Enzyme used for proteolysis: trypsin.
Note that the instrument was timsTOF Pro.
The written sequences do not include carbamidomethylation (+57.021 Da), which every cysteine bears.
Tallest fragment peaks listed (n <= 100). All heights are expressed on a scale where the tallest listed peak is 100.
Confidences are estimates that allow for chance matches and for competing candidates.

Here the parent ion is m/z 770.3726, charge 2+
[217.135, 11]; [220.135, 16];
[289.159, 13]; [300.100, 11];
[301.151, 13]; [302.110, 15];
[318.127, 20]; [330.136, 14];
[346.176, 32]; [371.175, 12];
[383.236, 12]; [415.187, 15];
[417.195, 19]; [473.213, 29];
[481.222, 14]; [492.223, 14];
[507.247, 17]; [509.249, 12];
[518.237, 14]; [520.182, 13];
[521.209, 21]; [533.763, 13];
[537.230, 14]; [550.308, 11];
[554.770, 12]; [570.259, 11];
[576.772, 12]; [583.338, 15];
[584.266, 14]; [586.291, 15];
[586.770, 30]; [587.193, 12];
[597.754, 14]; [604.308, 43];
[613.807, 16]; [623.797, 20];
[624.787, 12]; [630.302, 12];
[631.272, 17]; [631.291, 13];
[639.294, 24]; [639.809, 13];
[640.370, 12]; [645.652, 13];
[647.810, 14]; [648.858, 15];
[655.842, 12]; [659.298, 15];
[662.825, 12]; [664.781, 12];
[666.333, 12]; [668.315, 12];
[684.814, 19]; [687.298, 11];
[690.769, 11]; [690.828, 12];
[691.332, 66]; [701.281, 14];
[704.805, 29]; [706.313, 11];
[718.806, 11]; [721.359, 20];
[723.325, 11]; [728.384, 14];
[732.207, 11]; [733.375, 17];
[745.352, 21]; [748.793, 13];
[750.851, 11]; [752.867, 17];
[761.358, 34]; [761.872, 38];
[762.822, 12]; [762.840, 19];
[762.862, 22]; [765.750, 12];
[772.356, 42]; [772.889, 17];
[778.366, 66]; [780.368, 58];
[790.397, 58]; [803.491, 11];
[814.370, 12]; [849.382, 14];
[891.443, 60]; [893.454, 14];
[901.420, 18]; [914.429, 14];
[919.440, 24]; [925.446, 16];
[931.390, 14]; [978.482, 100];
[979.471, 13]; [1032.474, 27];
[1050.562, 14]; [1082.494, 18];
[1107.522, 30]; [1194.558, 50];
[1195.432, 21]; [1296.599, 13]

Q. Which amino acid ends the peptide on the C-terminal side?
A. K = lysine.

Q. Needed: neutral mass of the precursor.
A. 1538.731 Da, obtained as 2 × (m/z − 1.00728).

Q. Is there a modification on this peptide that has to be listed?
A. Nope.

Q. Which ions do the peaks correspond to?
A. 978.48 = y9+, 778.37 = y7+, 691.33 = y6+, 891.44 = y8+, 1194.56 = y11+, 604.31 = y5+, 761.36 = p-H2O++, 346.18 = b3+, 1107.52 = y10+, 639.29 = y12-H2O++, 318.13 = internal-TSE, 417.20 = internal-SESL, 507.25 = y4+, 631.27 = b6-H2O+, 586.29 = y5-H2O+, 849.38 = b8+, 481.22 = y9-NH3++, 217.14 = a2+

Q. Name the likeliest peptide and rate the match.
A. IMTSESLSSPSCLK
Probability: 90%
Probably mixed in: ITEIYEGTSEIQR/2 at m/z 769.88, with 733.38 = y6+, 790.40 = y7+, 919.44 = y8+, 1082.49 = y9+